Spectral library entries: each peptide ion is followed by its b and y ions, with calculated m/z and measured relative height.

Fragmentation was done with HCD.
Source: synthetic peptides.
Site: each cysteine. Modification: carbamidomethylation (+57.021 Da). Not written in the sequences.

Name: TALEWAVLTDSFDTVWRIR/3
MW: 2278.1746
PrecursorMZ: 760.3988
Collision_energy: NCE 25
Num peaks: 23
173.0921 27 b2
175.1190 4 y1
286.1761 16 b3
415.2187 15 b4
415.7534 3 y6^2+
590.3171 9 y9^2+
601.2980 9 b5
647.8306 5 y10^2+
672.3351 7 b6
698.3544 20 y11^2+
754.8964 40 y12^2+
771.4036 3 b7
804.4307 54 y13^2+
830.4995 3 y6
839.9492 76 y14^2+
884.4876 1 b8
932.9888 100 y15^2+
985.5353 2 b9
997.5101 61 y16^2+
1053.0387 1 b18^2+
1054.0522 42 y17^2+
1089.5708 2 y18^2+
1179.6270 2 y9

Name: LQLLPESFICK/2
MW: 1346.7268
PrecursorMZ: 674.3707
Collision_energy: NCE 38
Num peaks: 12
147.1128 2 y1
242.1499 100 b2
307.1435 26 y2
355.2340 33 b3
420.2275 12 y3
440.7153 4 y7^2+
567.2960 5 y4
654.3279 11 y5
783.3705 3 y6
880.4233 32 y7
993.5074 5 y8
1106.5914 3 y9

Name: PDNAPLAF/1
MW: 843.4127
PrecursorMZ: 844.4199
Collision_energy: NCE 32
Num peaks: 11
166.0863 5 y1
213.0870 27 b2
237.1234 16 y2
327.1299 100 b3
350.2074 7 y3
398.1670 98 b4
447.2602 86 y4
495.2198 30 b5
518.2973 9 y5
608.3038 18 b6
679.3409 23 b7

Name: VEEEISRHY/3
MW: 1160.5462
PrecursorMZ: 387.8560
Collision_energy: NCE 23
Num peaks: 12
182.0812 3 y1
229.1183 10 b2
319.1401 2 y2
338.1823 3 y5^2+
402.7036 5 y6^2+
467.2249 53 y7^2+
475.2412 1 y3
490.7434 1 b8^2+
531.7462 100 y8^2+
562.2732 9 y4
675.3573 6 y5
804.3999 4 y6